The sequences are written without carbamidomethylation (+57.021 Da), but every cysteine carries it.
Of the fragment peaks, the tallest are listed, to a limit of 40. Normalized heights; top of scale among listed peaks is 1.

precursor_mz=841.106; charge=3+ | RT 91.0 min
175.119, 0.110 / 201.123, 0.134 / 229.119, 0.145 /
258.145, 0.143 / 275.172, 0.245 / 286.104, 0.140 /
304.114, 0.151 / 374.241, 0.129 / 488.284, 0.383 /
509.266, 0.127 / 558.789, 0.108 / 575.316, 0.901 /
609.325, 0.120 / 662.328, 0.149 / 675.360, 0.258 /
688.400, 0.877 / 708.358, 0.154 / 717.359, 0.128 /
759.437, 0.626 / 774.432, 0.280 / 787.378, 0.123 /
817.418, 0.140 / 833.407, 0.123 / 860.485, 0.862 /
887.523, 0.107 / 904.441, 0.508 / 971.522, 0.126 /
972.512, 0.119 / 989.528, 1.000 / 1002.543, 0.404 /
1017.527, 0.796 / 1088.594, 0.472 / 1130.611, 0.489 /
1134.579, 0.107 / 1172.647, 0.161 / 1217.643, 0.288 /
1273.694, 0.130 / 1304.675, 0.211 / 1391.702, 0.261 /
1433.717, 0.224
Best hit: IKEFEDAALISSEVETAISNVQK (prob. 99%)
Matched intensity: 82%; Cleavages seen: 15 of 22; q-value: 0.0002; Neutral mass: 2520.296 Da; Stretches of unproven order: I1-A7, Q22-K23
Peaks accounted for:
175.119, 0.110 = unassigned / 201.123, 0.134 = int. IS / 229.119, 0.145 = int. EV /
258.145, 0.143 = y(2)-17 / 275.172, 0.245 = y(2) / 286.104, 0.140 = int. SSE-18 /
304.114, 0.151 = int. SSE / 374.241, 0.129 = y(3) / 488.284, 0.383 = y(4) /
509.266, 0.127 = b(9)(2+) / 558.789, 0.108 = unassigned / 575.316, 0.901 = y(5) /
609.325, 0.120 = b(11)(2+) / 662.328, 0.149 = unassigned / 675.360, 0.258 = unassigned /
688.400, 0.877 = y(6) / 708.358, 0.154 = b(13)-18(2+) / 717.359, 0.128 = b(13)(2+) /
759.437, 0.626 = y(7) / 774.432, 0.280 = unassigned / 787.378, 0.123 = unassigned /
817.418, 0.140 = unassigned / 833.407, 0.123 = b(7) / 860.485, 0.862 = y(8) /
887.523, 0.107 = unassigned / 904.441, 0.508 = b(8) / 971.522, 0.126 = y(9)-18 /
972.512, 0.119 = unassigned / 989.528, 1.000 = y(9) / 1002.543, 0.404 = unassigned /
1017.527, 0.796 = b(9) / 1088.594, 0.472 = y(10) / 1130.611, 0.489 = b(10) /
1134.579, 0.107 = unassigned / 1172.647, 0.161 = unassigned / 1217.643, 0.288 = b(11) /
1273.694, 0.130 = unassigned / 1304.675, 0.211 = b(12) / 1391.702, 0.261 = y(13) /
1433.717, 0.224 = b(13)

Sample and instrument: Species listed for the study: Caenorhabditis briggsae and Pristionchus pacificus. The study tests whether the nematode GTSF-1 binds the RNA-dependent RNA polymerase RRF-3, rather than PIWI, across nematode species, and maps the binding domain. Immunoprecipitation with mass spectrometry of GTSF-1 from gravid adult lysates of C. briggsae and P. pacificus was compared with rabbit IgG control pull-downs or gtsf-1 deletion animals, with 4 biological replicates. Recorded for this sample: material: whole animals (gravid adults); genotype: wild type; treatment: IgG control (rabbit IgG); time: adult; extract: immunoprecipitation. Protein digestion was performed with trypsin. Instrument: Q Exactive Plus; fragmentation: HCD.